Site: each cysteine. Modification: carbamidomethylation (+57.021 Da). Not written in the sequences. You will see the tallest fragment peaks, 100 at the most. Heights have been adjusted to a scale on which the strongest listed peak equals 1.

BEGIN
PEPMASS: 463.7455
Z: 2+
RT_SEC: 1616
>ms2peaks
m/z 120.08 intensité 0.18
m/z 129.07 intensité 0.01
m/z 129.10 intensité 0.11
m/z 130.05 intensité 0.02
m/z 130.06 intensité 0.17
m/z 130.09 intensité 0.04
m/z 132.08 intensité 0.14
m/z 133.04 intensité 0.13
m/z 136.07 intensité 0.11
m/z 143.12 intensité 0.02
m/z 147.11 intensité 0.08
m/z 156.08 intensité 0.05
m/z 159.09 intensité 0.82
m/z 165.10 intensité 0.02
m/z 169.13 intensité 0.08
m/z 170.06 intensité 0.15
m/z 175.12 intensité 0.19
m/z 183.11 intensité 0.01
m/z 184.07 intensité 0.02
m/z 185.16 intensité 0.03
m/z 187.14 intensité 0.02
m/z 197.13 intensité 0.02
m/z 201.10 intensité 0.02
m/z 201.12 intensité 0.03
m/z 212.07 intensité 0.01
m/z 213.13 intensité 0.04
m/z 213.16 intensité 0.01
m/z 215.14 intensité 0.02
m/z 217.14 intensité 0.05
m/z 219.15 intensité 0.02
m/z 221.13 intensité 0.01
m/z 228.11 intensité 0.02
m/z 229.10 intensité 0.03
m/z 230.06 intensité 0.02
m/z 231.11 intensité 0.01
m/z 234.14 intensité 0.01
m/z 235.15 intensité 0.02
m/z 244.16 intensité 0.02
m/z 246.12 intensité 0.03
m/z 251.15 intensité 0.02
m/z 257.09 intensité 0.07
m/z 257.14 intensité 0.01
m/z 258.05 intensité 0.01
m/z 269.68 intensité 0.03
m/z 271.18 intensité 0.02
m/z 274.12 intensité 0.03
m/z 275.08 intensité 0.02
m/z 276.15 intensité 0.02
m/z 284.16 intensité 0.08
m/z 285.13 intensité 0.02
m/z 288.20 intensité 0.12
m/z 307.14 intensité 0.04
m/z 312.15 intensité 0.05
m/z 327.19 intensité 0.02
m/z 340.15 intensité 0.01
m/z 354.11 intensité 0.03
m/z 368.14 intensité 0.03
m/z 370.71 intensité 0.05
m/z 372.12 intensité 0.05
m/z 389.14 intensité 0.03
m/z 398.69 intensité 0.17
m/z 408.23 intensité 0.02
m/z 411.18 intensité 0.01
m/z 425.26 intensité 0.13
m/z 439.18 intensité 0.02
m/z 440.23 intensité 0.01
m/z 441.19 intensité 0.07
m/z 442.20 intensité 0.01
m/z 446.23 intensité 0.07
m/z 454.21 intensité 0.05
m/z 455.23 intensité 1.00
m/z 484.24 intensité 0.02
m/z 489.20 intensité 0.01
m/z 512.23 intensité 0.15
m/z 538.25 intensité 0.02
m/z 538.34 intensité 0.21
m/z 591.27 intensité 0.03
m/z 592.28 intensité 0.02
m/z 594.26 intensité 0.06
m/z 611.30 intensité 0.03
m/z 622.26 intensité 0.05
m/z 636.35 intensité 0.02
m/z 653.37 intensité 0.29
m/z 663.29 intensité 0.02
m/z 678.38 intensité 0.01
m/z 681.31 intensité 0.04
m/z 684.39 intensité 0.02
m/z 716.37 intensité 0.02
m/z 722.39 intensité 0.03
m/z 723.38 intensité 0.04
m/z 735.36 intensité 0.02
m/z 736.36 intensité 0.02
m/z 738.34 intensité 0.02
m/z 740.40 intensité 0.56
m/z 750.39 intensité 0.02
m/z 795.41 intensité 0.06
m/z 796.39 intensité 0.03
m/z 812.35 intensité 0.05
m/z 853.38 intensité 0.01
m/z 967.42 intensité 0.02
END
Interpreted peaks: {"175.12": "y(1) +R", "288.20": "y(2) +L", "425.26": "y(3) +H", "538.34": "y(4) +L", "269.68": "y(4)^2", "653.37": "y(5) +D", "327.19": "y(5)^2", "740.40": "y(6) +S", "370.71": "y(6)^2", "274.12": "b(2) +WS", "389.14": "b(3) +D", "271.18": "y(2)-17", "408.23": "y(3)-17", "636.35": "y(5)-17", "722.39": "y(6)-18", "723.38": "y(6)-17", "246.12": "a(2)", "455.23": "parent-17^2", "251.15": "internal LH", "159.09": "Imm-W"}
Suggested sequence: WSDLHLR
Reliability: 99%
PTMs: none
Formula: C42H63N13O11
Monoisotopic mass: 925.4770 Da
Precursor error: -0.6 ppm
Bond coverage: 6 of 6
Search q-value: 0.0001
Taxon: Caenorhabditis elegans
Precursor neutral mass: 925.476 Da
Stretches of unproven order: none

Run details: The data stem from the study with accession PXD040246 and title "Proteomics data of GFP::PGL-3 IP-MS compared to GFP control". The sample under study is from Caenorhabditis elegans. Experimental condition: material: embryos; treatment: heat stress (26 °C); extract: GFP-Trap immunoprecipitation. Enzyme: trypsin. Peptides were fragmented with HCD and the spectra were recorded on Orbitrap Exploris 480.